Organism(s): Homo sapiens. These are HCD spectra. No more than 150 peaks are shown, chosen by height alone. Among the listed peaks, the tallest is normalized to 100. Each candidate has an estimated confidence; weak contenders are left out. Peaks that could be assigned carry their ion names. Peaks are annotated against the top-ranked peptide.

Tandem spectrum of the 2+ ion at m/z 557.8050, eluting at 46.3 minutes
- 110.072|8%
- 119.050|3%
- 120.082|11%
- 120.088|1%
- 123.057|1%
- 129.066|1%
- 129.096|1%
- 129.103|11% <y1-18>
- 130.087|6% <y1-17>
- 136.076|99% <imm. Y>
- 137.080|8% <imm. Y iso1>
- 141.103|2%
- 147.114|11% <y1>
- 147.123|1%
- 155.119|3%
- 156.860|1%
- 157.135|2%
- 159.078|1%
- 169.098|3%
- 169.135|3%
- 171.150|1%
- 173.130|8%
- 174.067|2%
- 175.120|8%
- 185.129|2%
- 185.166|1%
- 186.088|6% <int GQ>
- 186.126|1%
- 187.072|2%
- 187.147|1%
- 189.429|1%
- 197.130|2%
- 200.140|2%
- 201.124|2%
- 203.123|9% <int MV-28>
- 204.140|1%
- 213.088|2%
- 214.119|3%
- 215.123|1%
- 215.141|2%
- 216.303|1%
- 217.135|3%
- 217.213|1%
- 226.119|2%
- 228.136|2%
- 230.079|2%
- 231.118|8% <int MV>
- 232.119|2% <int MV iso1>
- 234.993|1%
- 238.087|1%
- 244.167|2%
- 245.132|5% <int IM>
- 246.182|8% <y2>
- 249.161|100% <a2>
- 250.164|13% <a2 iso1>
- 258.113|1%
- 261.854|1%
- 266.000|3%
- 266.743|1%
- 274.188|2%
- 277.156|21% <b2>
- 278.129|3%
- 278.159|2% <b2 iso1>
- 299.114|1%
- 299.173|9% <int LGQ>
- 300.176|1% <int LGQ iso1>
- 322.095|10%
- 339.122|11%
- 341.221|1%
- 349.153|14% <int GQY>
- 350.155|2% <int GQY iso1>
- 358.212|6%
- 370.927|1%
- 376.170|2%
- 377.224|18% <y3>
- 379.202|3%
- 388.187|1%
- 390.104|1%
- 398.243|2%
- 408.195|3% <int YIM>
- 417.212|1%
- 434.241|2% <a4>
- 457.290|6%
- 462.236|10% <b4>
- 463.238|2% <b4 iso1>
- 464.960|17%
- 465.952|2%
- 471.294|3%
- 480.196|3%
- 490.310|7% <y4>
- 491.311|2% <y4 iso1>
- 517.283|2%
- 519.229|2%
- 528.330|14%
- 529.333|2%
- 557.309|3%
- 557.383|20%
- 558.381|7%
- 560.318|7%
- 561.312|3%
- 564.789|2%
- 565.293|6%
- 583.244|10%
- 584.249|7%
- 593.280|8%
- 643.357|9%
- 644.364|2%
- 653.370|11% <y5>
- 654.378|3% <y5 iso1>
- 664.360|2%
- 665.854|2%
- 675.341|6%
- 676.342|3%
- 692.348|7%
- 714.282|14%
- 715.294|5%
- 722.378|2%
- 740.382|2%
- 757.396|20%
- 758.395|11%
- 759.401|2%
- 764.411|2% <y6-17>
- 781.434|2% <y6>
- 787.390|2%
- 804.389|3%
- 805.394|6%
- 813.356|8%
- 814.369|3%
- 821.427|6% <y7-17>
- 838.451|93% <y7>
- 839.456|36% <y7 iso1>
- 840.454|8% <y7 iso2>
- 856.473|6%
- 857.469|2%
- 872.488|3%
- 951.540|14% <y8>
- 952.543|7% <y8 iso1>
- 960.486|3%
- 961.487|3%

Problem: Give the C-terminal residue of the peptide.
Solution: The residue is lysine (K).

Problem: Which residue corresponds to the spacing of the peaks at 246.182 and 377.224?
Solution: The step is 131.042; methionine (M) has residue mass 131.040 and matches it.

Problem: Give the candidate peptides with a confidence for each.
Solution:
1. YLGQYIMVK (confidence 99%)

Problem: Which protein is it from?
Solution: Protein Mdm4 (MDM4, O15151), residues 55 to 63.

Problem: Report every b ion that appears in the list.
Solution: b2 and b4.